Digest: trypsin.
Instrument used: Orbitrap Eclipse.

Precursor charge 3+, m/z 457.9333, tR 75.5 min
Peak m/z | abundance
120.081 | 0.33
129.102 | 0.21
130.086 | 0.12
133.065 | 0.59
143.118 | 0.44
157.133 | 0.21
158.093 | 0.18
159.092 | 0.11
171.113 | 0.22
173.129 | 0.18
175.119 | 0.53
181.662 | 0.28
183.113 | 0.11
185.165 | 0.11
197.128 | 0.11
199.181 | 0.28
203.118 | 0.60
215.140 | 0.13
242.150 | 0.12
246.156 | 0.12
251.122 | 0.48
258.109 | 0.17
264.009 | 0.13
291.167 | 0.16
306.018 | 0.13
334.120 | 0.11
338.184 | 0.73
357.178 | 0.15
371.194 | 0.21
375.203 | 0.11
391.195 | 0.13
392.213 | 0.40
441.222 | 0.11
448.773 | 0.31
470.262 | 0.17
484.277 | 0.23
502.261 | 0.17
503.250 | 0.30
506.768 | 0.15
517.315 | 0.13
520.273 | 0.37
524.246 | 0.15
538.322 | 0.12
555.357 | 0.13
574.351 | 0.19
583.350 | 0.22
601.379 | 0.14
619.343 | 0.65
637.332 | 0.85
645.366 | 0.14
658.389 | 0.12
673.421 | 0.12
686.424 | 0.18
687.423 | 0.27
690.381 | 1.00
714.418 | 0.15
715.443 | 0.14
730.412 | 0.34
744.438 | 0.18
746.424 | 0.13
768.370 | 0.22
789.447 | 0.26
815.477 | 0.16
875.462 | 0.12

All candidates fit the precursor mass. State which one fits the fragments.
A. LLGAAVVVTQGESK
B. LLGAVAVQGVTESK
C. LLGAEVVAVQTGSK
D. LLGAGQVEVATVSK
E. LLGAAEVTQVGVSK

Answer: C

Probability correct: 0.99
Fragment ions: y3+ (291.167), y4+ (392.213), y5+ (520.273), y6+ (619.343), y7+ (690.381), y8+ (789.447), b5+ (484.277), b6+ (583.350), y1-H2O+ (129.102), y1-NH3+ (130.086), y5-H2O+ (502.261), y5-NH3+ (503.250), a2+ (199.181), int. LGA (242.150), int. GAE (258.109), int. GAEV (357.178), int. LGAE (371.194)